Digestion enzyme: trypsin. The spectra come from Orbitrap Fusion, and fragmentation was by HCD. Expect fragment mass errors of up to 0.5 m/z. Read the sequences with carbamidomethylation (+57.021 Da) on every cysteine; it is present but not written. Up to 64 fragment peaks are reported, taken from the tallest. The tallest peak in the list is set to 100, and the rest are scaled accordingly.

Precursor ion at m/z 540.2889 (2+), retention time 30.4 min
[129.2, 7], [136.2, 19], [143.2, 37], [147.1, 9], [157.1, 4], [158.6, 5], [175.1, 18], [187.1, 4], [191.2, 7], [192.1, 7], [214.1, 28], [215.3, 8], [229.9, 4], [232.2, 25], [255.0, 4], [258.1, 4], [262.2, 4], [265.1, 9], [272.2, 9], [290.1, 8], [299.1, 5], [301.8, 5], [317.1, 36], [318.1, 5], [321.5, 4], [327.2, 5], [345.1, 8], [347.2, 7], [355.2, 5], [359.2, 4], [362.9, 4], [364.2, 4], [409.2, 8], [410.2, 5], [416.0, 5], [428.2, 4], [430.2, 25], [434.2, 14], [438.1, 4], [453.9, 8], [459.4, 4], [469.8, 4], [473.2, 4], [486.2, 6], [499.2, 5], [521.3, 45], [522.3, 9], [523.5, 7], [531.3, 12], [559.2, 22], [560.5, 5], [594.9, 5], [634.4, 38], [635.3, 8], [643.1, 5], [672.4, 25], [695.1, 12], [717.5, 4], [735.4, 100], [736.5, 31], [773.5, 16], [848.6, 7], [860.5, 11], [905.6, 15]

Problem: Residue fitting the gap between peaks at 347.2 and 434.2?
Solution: The two peaks differ by 87.0; this matches serine (S), residue mass 87.0.

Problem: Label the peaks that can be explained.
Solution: a2 147.1, b2 or y1 175.1, b3-H2O 214.1, b3 232.2, b4-H2O 327.2, b4 345.1, y3 347.2, b5-H2O 428.2, y4 434.2, y5 521.3, y5 13C 522.3, b6 559.2, y6 634.4, y6 13C 635.3, y7-H2O 717.5, y7 735.4, y7 13C 736.5, y8 848.6, y9 905.6

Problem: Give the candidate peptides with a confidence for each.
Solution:
  SSGITLSSATR [0.99]

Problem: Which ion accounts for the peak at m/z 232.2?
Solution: m/z 232.2 is labelled b3, which refers to the first 3 residues (SSG), charge 1+.

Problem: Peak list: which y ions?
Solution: y3, y4, y5, y6, y7, y8 and y9.